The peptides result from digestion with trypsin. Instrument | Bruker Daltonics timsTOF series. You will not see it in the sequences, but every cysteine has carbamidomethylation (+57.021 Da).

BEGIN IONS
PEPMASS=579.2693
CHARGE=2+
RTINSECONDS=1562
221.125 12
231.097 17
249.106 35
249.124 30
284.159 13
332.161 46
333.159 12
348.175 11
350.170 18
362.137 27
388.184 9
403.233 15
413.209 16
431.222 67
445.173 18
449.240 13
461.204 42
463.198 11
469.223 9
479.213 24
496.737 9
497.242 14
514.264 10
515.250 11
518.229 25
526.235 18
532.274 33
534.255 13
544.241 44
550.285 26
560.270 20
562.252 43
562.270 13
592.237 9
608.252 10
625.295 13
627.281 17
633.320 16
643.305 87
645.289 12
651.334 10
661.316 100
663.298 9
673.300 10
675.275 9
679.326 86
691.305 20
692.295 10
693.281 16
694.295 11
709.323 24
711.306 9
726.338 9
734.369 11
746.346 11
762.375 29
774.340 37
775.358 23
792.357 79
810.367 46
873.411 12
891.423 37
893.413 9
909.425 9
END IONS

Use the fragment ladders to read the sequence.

The neutral mass is 1156.524 Da for the 2+ precursor at m/z 579.2693.

y series (read from the C-terminus; start 19.018, water plus a proton):
y2 249.106: +230.088 = a gap (could be E + T, in either order)
y3 348.175: +99.069 = V
y4 479.213: +131.038 = M
y5 608.252: +129.039 = E
Subtract the last y ion from the whole peptide (MH+): 549.28 = a gap of unknown composition

Here is the b series, read from the N-terminus and starting from a proton (1.007):
b2 249.124: +248.117 = a gap (could be F + T, in either order)
b3 350.170: +101.046 = T
b4 449.240: +99.070 = V
b5 550.285: +101.045 = T
b6 679.326: +129.041 = E
b7 810.367: +131.041 = M
b8 909.425: +99.058 = V
The last b ion falls 230.10 short of MH+ minus water, which corresponds to a gap (could be E + T, or M + V, in either order)

These steps get as far as <gap 248.117>TVTEMV<gap 230.088>, leaving the gaps open.

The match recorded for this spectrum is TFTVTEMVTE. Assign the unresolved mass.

Gap 248.117 -> TF (248.116)
Gap 230.088 -> TE (230.090)
Total: 1156.532 Da calculated, 1156.524 Da from the precursor.

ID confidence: near certain
Ion assignments: y2 249.106, y3 348.175, y4 479.213, y5 608.252, b2 249.124, b3 350.170, b4 449.240, b5 550.285, b6 679.326, b7 810.367, b8 909.425, y2-H2O 231.097, y4-H2O 461.204, y6-H2O 691.305, b3-H2O 332.161, b4-H2O 431.222, b5-H2O 532.274, b6-H2O 661.316, b7-H2O 792.357, b8-H2O 891.423, a2 221.125, a6 651.334, internal TEM 362.137